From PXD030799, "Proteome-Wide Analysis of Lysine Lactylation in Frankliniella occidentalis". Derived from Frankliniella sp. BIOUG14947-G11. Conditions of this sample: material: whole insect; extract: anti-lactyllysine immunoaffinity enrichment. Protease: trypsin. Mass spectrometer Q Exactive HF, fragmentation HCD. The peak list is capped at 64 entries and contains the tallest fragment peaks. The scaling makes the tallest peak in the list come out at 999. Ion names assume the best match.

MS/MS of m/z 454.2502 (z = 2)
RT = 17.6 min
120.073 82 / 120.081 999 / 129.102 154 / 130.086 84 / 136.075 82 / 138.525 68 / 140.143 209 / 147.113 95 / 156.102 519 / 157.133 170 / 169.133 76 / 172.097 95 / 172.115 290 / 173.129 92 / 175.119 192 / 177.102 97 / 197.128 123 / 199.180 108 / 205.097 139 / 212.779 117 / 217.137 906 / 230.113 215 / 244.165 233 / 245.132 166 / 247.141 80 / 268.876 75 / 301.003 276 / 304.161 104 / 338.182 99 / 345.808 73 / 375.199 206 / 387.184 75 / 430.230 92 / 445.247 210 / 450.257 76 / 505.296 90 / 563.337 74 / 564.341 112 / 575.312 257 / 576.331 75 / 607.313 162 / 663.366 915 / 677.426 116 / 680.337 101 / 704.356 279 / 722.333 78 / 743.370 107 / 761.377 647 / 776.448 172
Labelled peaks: y1+ +K = 147.113 | y4+ +AK(lac)S = 505.296 | y5+ +A = 576.331 | y6+ +S = 663.366 | y7+ +L = 776.448 | b2+ +ML = 245.132 | b7+ = 761.377 | y1-H2O+ = 129.102 | y1-NH3+ = 130.086 | b7-H2O+ = 743.370 | a2+ = 217.137 | parent-H2O++ = 445.247 | internal SAA = 230.113 | internal SAAK(lac) = 430.230
Likeliest peptide: MLSAAK(lac)SK, probability 0.90
Modifications: lactylation on K6; Elemental formula: C38H70N10O13S; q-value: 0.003; Order not fixed by the main ion series: A5-S7